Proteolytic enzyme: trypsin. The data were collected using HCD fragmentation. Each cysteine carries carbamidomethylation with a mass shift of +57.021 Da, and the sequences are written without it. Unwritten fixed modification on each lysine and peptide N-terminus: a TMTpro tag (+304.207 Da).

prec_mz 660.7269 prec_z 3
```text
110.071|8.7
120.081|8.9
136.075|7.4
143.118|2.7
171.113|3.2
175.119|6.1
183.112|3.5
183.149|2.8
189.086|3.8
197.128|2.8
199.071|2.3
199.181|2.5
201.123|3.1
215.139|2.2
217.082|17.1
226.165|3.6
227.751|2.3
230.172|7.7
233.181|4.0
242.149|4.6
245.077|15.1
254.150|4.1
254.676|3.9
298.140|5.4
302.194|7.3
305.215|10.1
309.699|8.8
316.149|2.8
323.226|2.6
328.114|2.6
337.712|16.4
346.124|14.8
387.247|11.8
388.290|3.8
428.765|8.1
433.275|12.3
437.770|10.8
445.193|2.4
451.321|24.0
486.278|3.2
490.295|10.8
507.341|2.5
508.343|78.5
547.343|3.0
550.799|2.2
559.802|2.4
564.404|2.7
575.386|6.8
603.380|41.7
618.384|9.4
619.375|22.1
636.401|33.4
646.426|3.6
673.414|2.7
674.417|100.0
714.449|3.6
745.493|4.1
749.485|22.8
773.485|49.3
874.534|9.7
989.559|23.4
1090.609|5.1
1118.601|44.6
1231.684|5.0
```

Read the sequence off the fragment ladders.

For the precursor at m/z 660.7269 in charge state 3+, the neutral mass is 1979.159 Da.

y ladder from the C-terminus, baseline water + proton = 19.018:
y1 451.321: +432.303 = K(+304.21)
y2 508.343: +57.022 = G
y3 636.401: +128.058 = Q
y4 749.485: +113.084 = L/I
Difference between MH+ and the last y ion: 1230.68 = a gap of unknown composition

b ladder as read from the N-terminus, with a proton (1.007) as the base:
b1 433.275: +432.268 = Q with the terminal +304.21
b2 490.295: +57.020 = G
b3 603.380: +113.085 = L/I
b4 674.417: +71.037 = A
b5 773.485: +99.068 = V
b6 874.534: +101.049 = T
b7 989.559: +115.025 = D
b8 1118.601: +129.042 = E
b9 1231.684: +113.083 = L/I

This spectrum was matched to QGLAVTDEILQGK, which has a computed mass of 1979.155 Da. The masses do not tell L from I, so that choice is not read from the ladders.

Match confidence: very strong, 99%
Peak annotations:
* 143.118 = int GL-CO
* 171.113 = int GL
* 183.112 = int VT-H2O
* 189.086 = int TD-CO
* 199.071 = int TD-H2O
* 201.123 = int VT
* 217.082 = int TD
* 226.165 = y(1)++
* 242.149 = int LQ
* 245.077 = int DE
* 254.676 = y(2)++
* 298.140 = int VTD-H2O
* 305.215 = tag ion
* 316.149 = int VTD
* 328.114 = int TDE-H2O
* 346.124 = int TDE
* 433.275 = b(1)+
* 445.193 = int VTDE
* 451.321 = y(1)+
* 490.295 = b(2)+
* 508.343 = y(2)+
* 575.386 = a(3)+
* 603.380 = b(3)+
* 619.375 = y(3)-NH3+
* 636.401 = y(3)+
* 646.426 = a(4)+
* 674.417 = b(4)+
* 745.493 = a(5)+
* 749.485 = y(4)+
* 773.485 = b(5)+
* 874.534 = b(6)+
* 989.559 = b(7)+
* 1090.609 = a(8)+
* 1118.601 = b(8)+
* 1231.684 = b(9)+